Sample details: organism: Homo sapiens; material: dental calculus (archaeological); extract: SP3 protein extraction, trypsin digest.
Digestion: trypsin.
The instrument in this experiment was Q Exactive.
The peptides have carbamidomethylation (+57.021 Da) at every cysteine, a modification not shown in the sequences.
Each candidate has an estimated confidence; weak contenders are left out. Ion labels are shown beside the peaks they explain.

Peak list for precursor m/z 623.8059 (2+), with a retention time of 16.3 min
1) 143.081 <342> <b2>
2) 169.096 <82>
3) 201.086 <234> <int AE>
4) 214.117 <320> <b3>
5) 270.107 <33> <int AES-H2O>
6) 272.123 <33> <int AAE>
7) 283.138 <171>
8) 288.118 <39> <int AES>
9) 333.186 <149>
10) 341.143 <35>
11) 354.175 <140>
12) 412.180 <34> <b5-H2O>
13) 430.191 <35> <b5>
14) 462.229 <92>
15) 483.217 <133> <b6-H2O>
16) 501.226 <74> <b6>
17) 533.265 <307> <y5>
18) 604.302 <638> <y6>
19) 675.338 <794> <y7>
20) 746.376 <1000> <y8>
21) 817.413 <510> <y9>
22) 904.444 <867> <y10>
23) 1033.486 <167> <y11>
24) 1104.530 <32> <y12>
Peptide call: AAAESAAAATEAGR
Match confidence: high
Competing matches: nothing close
PTMs: none | Formula: C49H83N17O21 | Explained intensity: 89% | Backbone bonds with an ion: 8 of 13 | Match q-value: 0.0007 | Precursor neutral mass: 1245.597 Da | Residues whose order the peaks leave open: T10-R14